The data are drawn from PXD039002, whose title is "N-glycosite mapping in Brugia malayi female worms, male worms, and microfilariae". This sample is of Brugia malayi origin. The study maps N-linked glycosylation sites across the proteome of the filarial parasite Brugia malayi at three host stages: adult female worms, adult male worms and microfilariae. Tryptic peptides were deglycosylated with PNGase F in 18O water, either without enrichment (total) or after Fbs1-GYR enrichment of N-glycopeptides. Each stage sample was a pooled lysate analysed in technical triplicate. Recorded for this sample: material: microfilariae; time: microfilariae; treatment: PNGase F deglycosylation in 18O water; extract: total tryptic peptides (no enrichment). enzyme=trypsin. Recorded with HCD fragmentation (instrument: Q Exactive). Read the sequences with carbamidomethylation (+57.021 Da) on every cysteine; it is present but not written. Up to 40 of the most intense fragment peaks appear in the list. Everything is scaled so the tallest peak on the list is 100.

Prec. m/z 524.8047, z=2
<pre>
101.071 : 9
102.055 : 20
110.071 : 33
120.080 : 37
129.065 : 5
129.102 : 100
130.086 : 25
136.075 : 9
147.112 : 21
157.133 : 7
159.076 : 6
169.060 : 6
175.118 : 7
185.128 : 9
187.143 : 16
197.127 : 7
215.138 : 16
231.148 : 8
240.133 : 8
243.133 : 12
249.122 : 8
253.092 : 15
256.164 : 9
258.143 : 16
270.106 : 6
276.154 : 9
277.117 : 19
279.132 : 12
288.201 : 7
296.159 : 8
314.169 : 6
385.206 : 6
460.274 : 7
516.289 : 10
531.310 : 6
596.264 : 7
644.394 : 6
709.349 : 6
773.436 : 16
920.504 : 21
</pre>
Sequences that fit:
  KFEIAALEK, firm, 99%
Mods: none
Formula: C49H81N11O14
Explained intensity: 58%
Bonds covered: 7 of 8
Stretches of unproven order: A6-L7
Peak labels:
<pre>
101.071 : 9 (?)
102.055 : 20 (immonium E)
110.071 : 33 (?)
120.080 : 37 (immonium F)
129.065 : 5 (?)
129.102 : 100 (y1-H2O)
130.086 : 25 (y1-NH3)
136.075 : 9 (?)
147.112 : 21 (y1)
157.133 : 7 (?)
159.076 : 6 (?)
169.060 : 6 (?)
175.118 : 7 (?)
185.128 : 9 (?)
187.143 : 16 (?)
197.127 : 7 (?)
215.138 : 16 (?)
231.148 : 8 (?)
240.133 : 8 (?)
243.133 : 12 (?)
249.122 : 8 (?)
253.092 : 15 (?)
256.164 : 9 (int IAA)
258.143 : 16 (y2-H2O)
270.106 : 6 (?)
276.154 : 9 (y2)
277.117 : 19 (?)
279.132 : 12 (?)
288.201 : 7 (?)
296.159 : 8 (int EIA-H2O)
314.169 : 6 (int EIA)
385.206 : 6 (int EIAA)
460.274 : 7 (y4)
516.289 : 10 (prec-NH3++)
531.310 : 6 (y5)
596.264 : 7 (?)
644.394 : 6 (y6)
709.349 : 6 (?)
773.436 : 16 (y7)
920.504 : 21 (y8)
</pre>